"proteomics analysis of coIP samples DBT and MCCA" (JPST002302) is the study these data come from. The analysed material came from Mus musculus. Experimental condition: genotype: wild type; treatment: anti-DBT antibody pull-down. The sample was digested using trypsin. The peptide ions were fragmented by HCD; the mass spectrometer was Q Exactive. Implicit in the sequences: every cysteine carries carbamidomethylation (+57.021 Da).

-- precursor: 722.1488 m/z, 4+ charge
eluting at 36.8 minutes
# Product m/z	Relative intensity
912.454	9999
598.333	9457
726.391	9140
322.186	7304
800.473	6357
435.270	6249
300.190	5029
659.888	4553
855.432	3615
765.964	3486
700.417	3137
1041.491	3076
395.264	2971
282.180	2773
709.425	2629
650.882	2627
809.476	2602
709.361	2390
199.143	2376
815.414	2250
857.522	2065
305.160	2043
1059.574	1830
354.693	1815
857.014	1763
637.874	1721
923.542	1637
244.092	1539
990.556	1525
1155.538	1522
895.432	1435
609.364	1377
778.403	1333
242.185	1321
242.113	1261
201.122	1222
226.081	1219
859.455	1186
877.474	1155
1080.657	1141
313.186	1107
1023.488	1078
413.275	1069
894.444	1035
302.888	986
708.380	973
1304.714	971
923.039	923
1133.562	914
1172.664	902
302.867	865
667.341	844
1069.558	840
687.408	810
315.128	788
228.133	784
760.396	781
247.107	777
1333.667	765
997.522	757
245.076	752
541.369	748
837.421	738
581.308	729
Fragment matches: 322.186 [y2 +FR], 435.270 [y3 +L], 598.333 [y4 +Y], 726.391 [y5 +Q], 855.432 [y6 +E], 912.454 [y7 +G], 1041.491 [y8 +E], 1155.538 [y9 +N], 199.143 [b2 +VV], 300.190 [b3 +T], 413.275 [b4 +L], 541.369 [b5 +K], 1080.657 [b10], 609.364 [b11^2 +H], 659.888 [b12^2 +T], 709.425 [b13^2 +V], 765.964 [b14^2 +I], 809.476 [b15^2 +S], 923.039 [b17^2 +LN], 305.160 [y2-NH3], 581.308 [y4-NH3], 709.361 [y5-NH3], 837.421 [y6-H2O], 894.444 [y7-H2O], 895.432 [y7-NH3], 1023.488 [y8-H2O], 282.180 [b3-H2O], 395.264 [b4-H2O], 650.882 [b12-H2O^2], 700.417 [b13-H2O^2], 800.473 [b15-H2O^2], 857.014 [b16-H2O^2], 201.122 [internal VT], 226.081 [internal NE-H2O], 228.133 [internal LN], 242.185 [internal LK], 244.092 [internal NE], 315.128 [internal GEQ], 857.522 [b16-H2O^2 13C], 923.542 [b17^2 13C]
Best match: VVTLKPTVLEHTVISLNEGEQYLFR (99%)
PTMs: none
Monoisotopic mass: 2884.5698 Da
Error: -1.3 ppm
Explained intensity: 81%
From protein: Titin (Ttn, A2ASS6)
Location: 31473-31497
Species: Mus musculus
Observed mass: 2884.566 Da
Order not shown by the fragments: P6-E10, F24-R25